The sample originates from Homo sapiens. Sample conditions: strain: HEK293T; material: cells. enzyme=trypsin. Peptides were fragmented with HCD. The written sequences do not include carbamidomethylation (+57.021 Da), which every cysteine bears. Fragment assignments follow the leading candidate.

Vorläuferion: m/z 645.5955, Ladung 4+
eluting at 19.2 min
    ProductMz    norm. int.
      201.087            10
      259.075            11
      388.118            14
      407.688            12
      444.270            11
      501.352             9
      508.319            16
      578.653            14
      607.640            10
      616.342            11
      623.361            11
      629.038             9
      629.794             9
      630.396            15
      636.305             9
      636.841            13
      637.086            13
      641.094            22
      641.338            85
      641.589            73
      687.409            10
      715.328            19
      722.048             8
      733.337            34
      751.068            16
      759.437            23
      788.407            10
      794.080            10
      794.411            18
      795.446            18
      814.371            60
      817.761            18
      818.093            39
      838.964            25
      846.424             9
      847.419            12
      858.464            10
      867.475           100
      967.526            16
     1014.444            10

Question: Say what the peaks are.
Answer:
501.352	y4
630.396	y5 +E
759.437	y6 +E
444.270	y7²⁺ +K
508.319	y8²⁺ +K
623.361	y10²⁺ +TE
687.409	y11²⁺ +K
795.446	y13²⁺ +SE
838.964	y14²⁺ +S
867.475	y15²⁺ +G
578.653	y15³⁺
616.342	y16³⁺ +I
967.526	y17²⁺ +S
722.048	y19³⁺ +TE
751.068	y20³⁺ +S
794.080	y21³⁺ +E
817.761	y22³⁺ +A
733.337	b7
846.424	b8 +I
607.640	b17³⁺
858.464	y15-H2O²⁺
715.328	b7-H2O
641.094	precursor-H2O⁴⁺
641.338	precursor-NH3⁴⁺
201.087	internal-AE
641.589	precursor-NH3⁴⁺ isotope
794.411	y21³⁺ isotope
818.093	y22³⁺ isotope

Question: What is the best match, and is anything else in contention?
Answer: {"KAESTESIGSSEKTEKKEEVVKR": 0.99}

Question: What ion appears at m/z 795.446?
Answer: Identity of m/z 795.446: y13²⁺ - the last 13 residues (SEKTEKKEEVVKR), charge 2+.

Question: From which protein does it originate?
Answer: Regulator of nonsense transcripts 3B (UPF3B, Q9BZI7), residues 406 to 428.

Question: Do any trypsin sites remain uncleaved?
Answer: The chain stayed uncut after K1, K13, K16, K17 and K22, which makes 5.

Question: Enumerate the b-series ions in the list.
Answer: b7, b8 and b17.